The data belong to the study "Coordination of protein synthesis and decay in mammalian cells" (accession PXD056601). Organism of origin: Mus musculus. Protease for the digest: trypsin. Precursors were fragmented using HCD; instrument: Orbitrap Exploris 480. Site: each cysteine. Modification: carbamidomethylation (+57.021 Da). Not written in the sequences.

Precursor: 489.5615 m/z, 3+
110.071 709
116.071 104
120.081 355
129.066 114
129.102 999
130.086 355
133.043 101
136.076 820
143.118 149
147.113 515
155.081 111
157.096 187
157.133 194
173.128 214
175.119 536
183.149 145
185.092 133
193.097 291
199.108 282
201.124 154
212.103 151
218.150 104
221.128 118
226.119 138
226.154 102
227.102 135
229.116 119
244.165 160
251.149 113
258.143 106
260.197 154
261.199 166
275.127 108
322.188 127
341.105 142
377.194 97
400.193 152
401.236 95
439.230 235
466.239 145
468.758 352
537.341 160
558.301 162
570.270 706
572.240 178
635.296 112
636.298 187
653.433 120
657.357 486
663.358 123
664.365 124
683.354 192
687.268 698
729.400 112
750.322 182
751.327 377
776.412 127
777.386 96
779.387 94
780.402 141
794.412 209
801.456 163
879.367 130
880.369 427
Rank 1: RQN(+0.98)GDDPLMTYR
Match probability: 0.75
Alternative assignments: RQ(+0.98)NGDDPLMTYR 0.15
The doubt is over which residue is modified.
Neutral mass: 1465.663 Da
Labelled peaks, assuming the first: {"imm. Y": 136.076, "y(1)": 175.119, "b(3)": 400.193, "y(3)": 439.230, "y(4)": 570.270, "b(5)": 572.240, "y(5)": 683.354, "b(6)": 687.268, "y(6)": 780.402}